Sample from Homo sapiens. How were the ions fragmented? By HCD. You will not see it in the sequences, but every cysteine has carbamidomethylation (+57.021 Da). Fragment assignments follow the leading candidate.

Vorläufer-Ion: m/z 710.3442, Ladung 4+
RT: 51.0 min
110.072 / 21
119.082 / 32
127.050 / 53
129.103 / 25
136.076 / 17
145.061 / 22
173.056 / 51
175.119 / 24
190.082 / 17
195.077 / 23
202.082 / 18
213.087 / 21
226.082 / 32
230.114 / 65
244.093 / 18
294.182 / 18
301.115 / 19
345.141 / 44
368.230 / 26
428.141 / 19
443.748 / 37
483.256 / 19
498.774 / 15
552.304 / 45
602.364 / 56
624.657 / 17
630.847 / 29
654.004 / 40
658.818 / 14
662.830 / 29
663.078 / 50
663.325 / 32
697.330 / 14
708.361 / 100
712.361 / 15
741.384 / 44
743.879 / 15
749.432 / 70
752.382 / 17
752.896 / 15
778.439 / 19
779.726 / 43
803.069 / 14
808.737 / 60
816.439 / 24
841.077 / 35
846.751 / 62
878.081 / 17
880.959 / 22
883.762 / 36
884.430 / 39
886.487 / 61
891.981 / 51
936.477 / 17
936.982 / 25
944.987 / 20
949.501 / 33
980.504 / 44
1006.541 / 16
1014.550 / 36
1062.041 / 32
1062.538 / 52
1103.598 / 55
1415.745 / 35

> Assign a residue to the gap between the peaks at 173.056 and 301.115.
The peaks are 128.059 apart, matching glutamine (Q) with residue mass 128.059.

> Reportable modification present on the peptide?
Nope.

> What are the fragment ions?
  110.072 immonium H
  136.076 immonium Y
  145.061 a2
  173.056 b2
  175.119 y1
  202.082 internal-NS
  244.093 internal-DQ
  301.115 b3
  443.748 y7²⁺
  498.774 y8-H2O²⁺
  602.364 y5
  630.847 y10²⁺
  654.004 y16³⁺
  708.361 y17³⁺
  741.384 y18³⁺
  743.879 y12-NH3²⁺
  749.432 y6
  752.382 y12²⁺
  779.726 y19³⁺
  808.737 y20³⁺
  816.439 y13²⁺
  846.751 y21³⁺
  880.959 y14²⁺
  886.487 y7
  936.477 y15-NH3²⁺
  936.982 y15-NH3²⁺ 13C
  944.987 y15²⁺
  980.504 y16²⁺
  1014.550 y8
  1062.041 y17²⁺
  1062.538 y17²⁺ 13C

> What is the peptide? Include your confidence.
GDQNSDVYAQEKQDFVQHFSQIVR (confident)
Probably mixed in: TQDPAKAPNTPDILEIEFK (3+, m/z 709.71): b2 230.114, y2 294.182, b3 345.141, b7 712.361, y6 778.439, y8 1006.541, y9 1103.598, y12 1415.745